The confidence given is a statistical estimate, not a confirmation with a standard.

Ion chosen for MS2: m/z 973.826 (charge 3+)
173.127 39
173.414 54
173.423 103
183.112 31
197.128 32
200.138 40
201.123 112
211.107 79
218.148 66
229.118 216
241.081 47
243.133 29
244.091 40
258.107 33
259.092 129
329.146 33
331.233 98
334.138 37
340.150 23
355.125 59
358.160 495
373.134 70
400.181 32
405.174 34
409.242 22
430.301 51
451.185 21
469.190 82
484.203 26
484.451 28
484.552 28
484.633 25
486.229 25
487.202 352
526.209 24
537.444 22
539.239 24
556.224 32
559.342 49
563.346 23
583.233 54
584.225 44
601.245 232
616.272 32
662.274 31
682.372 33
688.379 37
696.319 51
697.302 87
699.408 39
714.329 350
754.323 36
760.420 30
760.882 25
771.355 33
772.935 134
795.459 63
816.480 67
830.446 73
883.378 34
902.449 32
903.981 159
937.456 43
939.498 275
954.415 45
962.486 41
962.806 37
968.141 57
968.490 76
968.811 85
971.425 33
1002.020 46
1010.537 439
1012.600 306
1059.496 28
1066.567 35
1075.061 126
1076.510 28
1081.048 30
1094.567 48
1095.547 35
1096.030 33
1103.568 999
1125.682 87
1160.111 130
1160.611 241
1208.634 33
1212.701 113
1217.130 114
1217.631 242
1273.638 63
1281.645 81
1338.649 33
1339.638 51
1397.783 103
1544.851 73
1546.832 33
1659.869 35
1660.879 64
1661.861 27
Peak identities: y2 (218.148), y3 (331.233), y4 (430.301), y5 (559.342), y6 (688.379), y7 (816.480), y9 (1012.600), y10 (1125.682), y10++ (563.346), y11 (1212.701), y13 (1397.783), y13++ (699.408), y14 (1544.851), y14++ (772.935), y15++ (830.446), y16++ (903.981), y17++ (939.498), y19++ (1010.537), y20++ (1075.061), y21++ (1103.568), y22++ (1160.111), y23++ (1217.130), y24++ (1281.645), b2 (229.118), b3 (358.160), b4 (487.202), b5 (601.245), b6 (714.329), b7 (771.355), b9 (971.425), y2-H2O (200.138), y19-NH3++ (1002.020), y21-H2O++ (1094.567), b2-H2O (211.107), b3-H2O (340.150), b4-H2O (469.190), b5-H2O (583.233), b5-NH3 (584.225), b6-H2O (696.319), b6-NH3 (697.302), b7-NH3 (754.323), a2 (201.123), precursor-NH3+++ (968.141), int. PV (197.128), int. EE-H2O (241.081), int. LE (243.133), int. EN (244.091), int. GEA (258.107), int. EE (259.092), int. GEAA (329.146), int. AFD (334.138), int. EEN-H2O (355.125), int. EEN (373.134), int. AAFD (405.174), int. PVKEEV (682.372), y22++ 13C (1160.611), y23++ 13C (1217.631)
Proposed peptide: [Formyl]-SLEENLGEAAAFDFGQSLPVKEEVLAK, 0.80; S[Formyl]LEENLGEAAAFDFGQSLPVKEEVLAK, 0.05
Protein match: Pyruvate:ferredoxin oxidoreductase (nifJ, A0A3E2VL12) | Taxon: Enterocloster citroniae

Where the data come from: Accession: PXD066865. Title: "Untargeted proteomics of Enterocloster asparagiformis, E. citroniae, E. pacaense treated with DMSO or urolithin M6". Recorded for this sample: material: cell lysate; treatment: vehicle (DMSO); time: 4 h. Proteins were proteolysed with trypsin. Measurements were performed with Orbitrap Fusion as the instrument.